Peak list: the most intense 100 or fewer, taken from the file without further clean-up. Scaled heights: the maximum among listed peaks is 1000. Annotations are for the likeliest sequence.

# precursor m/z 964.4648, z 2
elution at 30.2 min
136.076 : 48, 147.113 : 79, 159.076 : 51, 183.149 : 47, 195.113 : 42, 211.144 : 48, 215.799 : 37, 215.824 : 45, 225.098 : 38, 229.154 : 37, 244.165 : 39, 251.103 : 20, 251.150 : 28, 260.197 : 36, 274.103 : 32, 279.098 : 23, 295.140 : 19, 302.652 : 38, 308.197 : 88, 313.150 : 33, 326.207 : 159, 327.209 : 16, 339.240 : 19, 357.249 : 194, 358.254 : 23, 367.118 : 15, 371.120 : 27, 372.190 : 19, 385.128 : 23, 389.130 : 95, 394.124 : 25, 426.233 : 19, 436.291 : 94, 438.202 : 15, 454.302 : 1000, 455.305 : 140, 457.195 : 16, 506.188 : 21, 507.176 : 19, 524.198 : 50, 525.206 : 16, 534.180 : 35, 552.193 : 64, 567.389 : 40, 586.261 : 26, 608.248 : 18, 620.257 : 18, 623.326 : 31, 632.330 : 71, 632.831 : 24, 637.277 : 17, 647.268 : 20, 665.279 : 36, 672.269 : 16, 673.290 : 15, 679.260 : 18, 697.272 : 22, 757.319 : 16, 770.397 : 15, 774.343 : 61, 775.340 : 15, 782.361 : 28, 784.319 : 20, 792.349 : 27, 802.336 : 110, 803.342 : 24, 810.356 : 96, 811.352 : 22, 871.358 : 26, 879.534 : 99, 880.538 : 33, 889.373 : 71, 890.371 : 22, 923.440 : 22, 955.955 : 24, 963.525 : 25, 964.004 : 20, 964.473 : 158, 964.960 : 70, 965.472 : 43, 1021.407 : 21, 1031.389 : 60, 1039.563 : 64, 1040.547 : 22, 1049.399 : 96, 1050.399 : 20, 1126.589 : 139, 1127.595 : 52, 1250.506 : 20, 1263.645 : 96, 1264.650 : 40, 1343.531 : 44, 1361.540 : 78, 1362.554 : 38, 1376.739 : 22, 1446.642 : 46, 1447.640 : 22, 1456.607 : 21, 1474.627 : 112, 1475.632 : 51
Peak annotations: y4 (454.302); y3 (357.249); y4 M+1 (455.305); y10 (1126.589); b13 (1474.627); b7 (802.336); y8 (879.534); y11 (1263.645); b9 (1049.399); b4 (389.130); y4-H2O (436.291); int LPP (308.197); y1 (147.113); b12 (1361.540); b8 (889.373); y11^2 (632.330); b5 (552.193); y9 (1039.563); a7 (774.343); b9-H2O (1031.389); y10 M+1 (1127.595); b13 M+1 (1475.632); b2 (159.076); a5 (524.198); immonium Y (136.076); int LP (211.144); int LP-CO (183.149); b12-H2O (1343.531); int PP (195.113); y11 M+1 (1264.650); y5 (567.389); int HS (225.098); b12 M+1 (1362.554); b6 (665.279); y2 (260.197); b5-H2O (534.180); int PSQ (313.150); y8 M+1 (880.538); b3 (274.103); y11-H2O^2 (623.326); int LH (251.150); b4-H2O (371.120); b8-H2O (871.358); int DDY (394.124); y11^2 M+1 (632.831); b7 M+1 (803.342); parent-NH3^2 (955.955); int HSC[+57.0215] (385.128); int DY (279.098); y3 M+1 (358.254); y12 (1376.739); b8 M+1 (890.371); a9 (1021.407); b13-H2O (1456.607); b7-H2O (784.319); int DY-CO (251.103); b9 M+1 (1050.399); b6-H2O (647.268); int PSQ-H2O (295.140); int PSQL (426.233); y3-H2O (339.240); b12-H2O^2 (672.269); a5 M+1 (525.206); y13^2 (770.397); int HSC[+57.0215]-H2O (367.118); a7 M+1 (775.340)
Proposed peptide: SADDYLHSC[+57.0215]PSQLPPLK
Confidence: very high
Bond coverage: 13 of 16
Source protein: Chloride intracellular channel 4 (EmuJ_000715200, A0A068YBC1)
Protein's organism: Echinococcus multilocularis
Precursor neutral mass: 1926.915 Da
Order not shown by the fragments: S1-A2, P10-Q12

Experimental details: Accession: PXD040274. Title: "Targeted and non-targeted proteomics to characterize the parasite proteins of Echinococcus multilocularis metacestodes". Sample source (organism): Echinococcus multilocularis. Recorded for this sample: material: metacestode vesicle tissue; method: nanoLC C18, Q Exactive, data-dependent label-free. Proteolysis: trypsin. The fragments were produced by HCD.